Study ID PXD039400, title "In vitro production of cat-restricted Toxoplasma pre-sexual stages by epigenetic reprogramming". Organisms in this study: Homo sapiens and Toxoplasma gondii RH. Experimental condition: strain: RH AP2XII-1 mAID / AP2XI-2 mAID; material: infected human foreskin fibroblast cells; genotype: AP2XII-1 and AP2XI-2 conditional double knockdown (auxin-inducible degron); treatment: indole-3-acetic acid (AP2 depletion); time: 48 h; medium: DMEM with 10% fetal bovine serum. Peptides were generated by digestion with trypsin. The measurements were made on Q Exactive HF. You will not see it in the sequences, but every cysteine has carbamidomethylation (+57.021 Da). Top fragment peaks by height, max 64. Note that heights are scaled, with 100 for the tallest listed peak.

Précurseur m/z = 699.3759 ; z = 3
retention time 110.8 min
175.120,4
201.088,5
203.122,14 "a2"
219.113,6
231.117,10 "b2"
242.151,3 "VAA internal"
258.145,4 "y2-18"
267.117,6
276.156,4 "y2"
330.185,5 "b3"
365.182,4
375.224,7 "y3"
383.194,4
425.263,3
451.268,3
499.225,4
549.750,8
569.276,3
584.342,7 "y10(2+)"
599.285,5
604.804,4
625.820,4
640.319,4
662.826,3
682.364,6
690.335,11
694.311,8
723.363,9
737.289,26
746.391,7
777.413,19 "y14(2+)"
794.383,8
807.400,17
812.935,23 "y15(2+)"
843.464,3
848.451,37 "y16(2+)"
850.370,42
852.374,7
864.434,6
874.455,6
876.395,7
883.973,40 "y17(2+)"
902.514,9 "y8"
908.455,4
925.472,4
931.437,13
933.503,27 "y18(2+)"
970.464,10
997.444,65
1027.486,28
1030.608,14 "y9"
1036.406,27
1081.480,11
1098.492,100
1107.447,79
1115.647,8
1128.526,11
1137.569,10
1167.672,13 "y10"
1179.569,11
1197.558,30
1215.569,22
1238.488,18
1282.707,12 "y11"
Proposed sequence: MVVAAAGDVDHKELTALVEK
Posterior probability: 99%
Other contenders: nothing close
Mods: none
Elemental formula: C91H154N24O30S
Theoretical neutral mass: 2095.0983 Da
Intensity explained: 26%
Bond coverage: 11 of 19
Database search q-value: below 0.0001
Residues the ladder does not order: M1-V2, G7-V9, E13-L17, E19-K20